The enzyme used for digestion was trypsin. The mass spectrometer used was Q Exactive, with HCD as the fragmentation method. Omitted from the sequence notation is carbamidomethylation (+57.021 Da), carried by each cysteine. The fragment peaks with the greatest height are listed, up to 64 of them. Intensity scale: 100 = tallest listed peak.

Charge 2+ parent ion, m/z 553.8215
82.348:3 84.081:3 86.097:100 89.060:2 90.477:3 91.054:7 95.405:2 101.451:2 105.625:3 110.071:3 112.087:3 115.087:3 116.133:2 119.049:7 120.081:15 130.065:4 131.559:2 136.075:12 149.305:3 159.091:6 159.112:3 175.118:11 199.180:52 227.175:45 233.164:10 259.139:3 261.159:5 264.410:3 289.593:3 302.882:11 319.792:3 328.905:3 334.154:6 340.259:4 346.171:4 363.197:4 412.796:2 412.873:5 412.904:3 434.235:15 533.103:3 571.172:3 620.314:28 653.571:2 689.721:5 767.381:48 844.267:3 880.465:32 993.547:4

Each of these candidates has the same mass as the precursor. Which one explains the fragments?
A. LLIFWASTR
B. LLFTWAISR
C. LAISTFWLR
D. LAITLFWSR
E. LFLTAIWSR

The answer is LLIFWASTR, option A.

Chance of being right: 0.99
Peak assignments: {"L/I immonium": 86.097, "R-NH3 immonium": 112.087, "F immonium": 120.081, "W immonium": 159.091, "y1": 175.118, "a2": 199.180, "b2": 227.175, "internal IF-CO": 233.164, "y2-NH3": 259.139, "internal IF": 261.159, "internal FW": 334.154, "b3": 340.259, "y3-NH3": 346.171, "y3": 363.197, "y4": 434.235, "y5": 620.314, "y6": 767.381, "y7": 880.465, "y8": 993.547}